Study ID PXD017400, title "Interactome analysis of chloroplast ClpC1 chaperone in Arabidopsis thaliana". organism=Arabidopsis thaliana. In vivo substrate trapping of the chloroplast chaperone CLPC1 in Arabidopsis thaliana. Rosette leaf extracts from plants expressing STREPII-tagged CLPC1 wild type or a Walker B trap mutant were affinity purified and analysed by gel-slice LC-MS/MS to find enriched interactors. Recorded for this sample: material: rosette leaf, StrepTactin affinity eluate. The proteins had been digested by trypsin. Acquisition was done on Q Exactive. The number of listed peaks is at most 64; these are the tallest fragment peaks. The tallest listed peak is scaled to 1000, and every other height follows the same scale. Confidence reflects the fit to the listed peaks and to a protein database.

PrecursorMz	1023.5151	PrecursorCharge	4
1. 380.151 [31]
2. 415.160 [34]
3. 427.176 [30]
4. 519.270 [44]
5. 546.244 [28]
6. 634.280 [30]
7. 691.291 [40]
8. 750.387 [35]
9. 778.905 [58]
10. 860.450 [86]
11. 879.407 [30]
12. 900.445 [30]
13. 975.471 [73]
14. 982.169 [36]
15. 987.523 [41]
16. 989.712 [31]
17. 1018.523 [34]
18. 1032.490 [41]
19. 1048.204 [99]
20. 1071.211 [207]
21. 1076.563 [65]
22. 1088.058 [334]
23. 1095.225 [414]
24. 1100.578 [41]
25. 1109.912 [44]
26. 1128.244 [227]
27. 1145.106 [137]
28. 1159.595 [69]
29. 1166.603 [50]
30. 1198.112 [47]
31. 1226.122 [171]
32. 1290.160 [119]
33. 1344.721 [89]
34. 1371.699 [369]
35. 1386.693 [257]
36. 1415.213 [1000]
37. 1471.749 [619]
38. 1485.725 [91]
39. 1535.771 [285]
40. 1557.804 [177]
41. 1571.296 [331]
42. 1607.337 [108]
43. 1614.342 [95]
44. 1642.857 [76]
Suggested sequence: YTDESLVAAAQLSYQYISDRFLPDK(+57.02)AIDLIDEAGSR - 80%
Identified fragments:
1. 380.151 [31] = b3
2. 415.160 [34] = n/a
3. 427.176 [30] = n/a
4. 519.270 [44] = n/a
5. 546.244 [28] = n/a
6. 634.280 [30] = y6
7. 691.291 [40] = b6-H2O
8. 750.387 [35] = n/a
9. 778.905 [58] = y14++
10. 860.450 [86] = y8
11. 879.407 [30] = b8
12. 900.445 [30] = y16-NH3++
13. 975.471 [73] = y9
14. 982.169 [36] = n/a
15. 987.523 [41] = n/a
16. 989.712 [31] = n/a
17. 1018.523 [34] = n/a
18. 1032.490 [41] = n/a
19. 1048.204 [99] = n/a
20. 1071.211 [207] = n/a
21. 1076.563 [65] = n/a
22. 1088.058 [334] = y19++
23. 1095.225 [414] = y29+++
24. 1100.578 [41] = n/a
25. 1109.912 [44] = n/a
26. 1128.244 [227] = y30+++
27. 1145.106 [137] = n/a
28. 1159.595 [69] = y11
29. 1166.603 [50] = n/a
30. 1198.112 [47] = n/a
31. 1226.122 [171] = y21++
32. 1290.160 [119] = y22++
33. 1344.721 [89] = y12
34. 1371.699 [369] = y23++
35. 1386.693 [257] = n/a
36. 1415.213 [1000] = y24++
37. 1471.749 [619] = y25++
38. 1485.725 [91] = n/a
39. 1535.771 [285] = y26++
40. 1557.804 [177] = n/a
41. 1571.296 [331] = y27++
42. 1607.337 [108] = n/a
43. 1614.342 [95] = n/a
44. 1642.857 [76] = n/a